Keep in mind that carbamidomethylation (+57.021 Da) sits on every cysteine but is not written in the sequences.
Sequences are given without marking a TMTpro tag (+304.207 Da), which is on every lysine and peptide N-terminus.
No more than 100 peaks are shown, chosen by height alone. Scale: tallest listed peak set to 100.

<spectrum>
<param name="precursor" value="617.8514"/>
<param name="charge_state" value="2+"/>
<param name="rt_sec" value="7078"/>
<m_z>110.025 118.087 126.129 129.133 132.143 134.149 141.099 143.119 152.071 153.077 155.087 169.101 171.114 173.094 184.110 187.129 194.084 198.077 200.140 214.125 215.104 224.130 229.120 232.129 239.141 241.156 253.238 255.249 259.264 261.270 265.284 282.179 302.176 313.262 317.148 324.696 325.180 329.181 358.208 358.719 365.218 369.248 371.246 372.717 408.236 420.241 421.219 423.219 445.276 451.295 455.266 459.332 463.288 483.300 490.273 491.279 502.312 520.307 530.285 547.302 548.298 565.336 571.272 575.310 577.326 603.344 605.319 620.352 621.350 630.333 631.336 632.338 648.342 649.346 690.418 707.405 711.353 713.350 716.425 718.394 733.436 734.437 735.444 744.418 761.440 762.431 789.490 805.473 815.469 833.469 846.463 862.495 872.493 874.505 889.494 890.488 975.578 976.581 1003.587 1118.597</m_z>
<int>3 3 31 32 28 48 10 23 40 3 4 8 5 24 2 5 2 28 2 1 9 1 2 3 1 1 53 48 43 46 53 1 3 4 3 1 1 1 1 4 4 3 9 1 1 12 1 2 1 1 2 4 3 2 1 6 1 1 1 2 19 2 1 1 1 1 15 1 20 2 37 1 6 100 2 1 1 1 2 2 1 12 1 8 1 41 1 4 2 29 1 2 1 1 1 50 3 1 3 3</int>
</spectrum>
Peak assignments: 118.087 -> y(1)+ +V | 232.129 -> y(2)+ +N | 744.418 -> y(8)+ | 815.469 -> y(9)+ +A | 420.241 -> b(1)+ +D | 491.279 -> b(2)+ +A | 548.298 -> b(3)+ +G | 649.346 -> b(4)+ +T | 762.431 -> b(5)+ +I | 833.469 -> b(6)+ +A | 890.488 -> b(7)+ +G | 215.104 -> y(2)-NH3+ | 530.285 -> b(3)-H2O+ | 631.336 -> b(4)-H2O+ | 463.288 -> a(2)+ | 520.307 -> a(3)+ | 621.350 -> a(4)+ | 734.437 -> a(5)+ | 805.473 -> a(6)+ | 862.495 -> a(7)+ | 126.129 -> tag reporter | 129.133 -> tag reporter | 132.143 -> tag reporter | 134.149 -> tag reporter | 632.338 -> b(4)-H2O+ isotope | 735.444 -> a(5)+ isotope
Peptide candidates: {"DAGTIAGLNV": "almost certain, 99%"}
Modified residues: only the fixed ones
Monoisotopic mass: 1233.6890 Da
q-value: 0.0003
Order not fixed by the main ion series: none

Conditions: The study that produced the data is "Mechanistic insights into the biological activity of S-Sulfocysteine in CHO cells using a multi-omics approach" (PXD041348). The sample was obtained from Cricetulus griseus. Sample conditions: run type: fraction series; strain: CHO-K1 GS; material: cells; extract: tryptic peptides, high pH reversed-phase fraction; fraction: fraction 2. Proteins were cut into peptides with trypsin. MS instrument: timsTOF Pro.